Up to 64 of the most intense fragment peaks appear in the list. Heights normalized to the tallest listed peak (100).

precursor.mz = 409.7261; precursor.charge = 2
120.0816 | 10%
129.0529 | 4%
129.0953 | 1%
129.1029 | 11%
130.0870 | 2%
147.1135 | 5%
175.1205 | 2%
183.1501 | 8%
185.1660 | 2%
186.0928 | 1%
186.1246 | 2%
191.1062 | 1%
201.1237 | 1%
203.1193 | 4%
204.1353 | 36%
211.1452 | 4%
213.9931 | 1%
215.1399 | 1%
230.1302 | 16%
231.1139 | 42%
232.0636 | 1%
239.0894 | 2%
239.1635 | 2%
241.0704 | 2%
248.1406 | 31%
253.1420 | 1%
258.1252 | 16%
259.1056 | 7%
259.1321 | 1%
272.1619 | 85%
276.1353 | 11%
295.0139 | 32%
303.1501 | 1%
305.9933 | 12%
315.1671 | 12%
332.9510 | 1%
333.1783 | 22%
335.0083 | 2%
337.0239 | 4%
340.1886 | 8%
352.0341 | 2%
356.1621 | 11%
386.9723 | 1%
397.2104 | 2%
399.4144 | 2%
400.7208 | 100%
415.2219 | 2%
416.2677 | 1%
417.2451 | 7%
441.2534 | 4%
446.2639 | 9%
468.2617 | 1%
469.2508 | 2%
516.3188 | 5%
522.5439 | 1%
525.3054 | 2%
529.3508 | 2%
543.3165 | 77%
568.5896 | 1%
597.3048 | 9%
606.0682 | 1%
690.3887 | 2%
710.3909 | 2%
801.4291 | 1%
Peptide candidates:
1. QFPIEGK [firm]
Elemental formula: C38H59N9O11
Theoretical neutral mass: 817.4334 Da
Precursor mass error: +5.2 ppm
Backbone bonds with an ion: 6 of 6
Protein match: E3 ubiquitin-protein ligase ZSWIM2 (ZSWIM2, Q8NEG5)
Location: 239-245
Organism: Homo sapiens
Residues the ladder does not order: none
Peak assignments: 120.0816 = immonium F | 129.1029 = y1-H2O | 130.0870 = y1-NH3 | 147.1135 = y1 | 183.1501 = internal-PI-CO | 186.1246 = y2-H2O | 204.1353 = y2 | 211.1452 = internal-PI | 248.1406 = a2 | 258.1252 = b2-H2O | 259.1056 = b2-NH3 | 272.1619 = y5^2+ | 276.1353 = b2 | 315.1671 = y3-H2O | 333.1783 = y3 | 340.1886 = internal-PIE | 356.1621 = b3-NH3 | 397.2104 = internal-PIEG | 400.7208 = p-H2O^2+ | 446.2639 = y4 | 468.2617 = b4-H2O | 469.2508 = b4-NH3 | 525.3054 = y5-H2O | 543.3165 = y5 | 597.3048 = b5-H2O | 690.3887 = y6

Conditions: Organism(s): Homo sapiens. Proteolysis: trypsin. Fragmentation technique: HCD.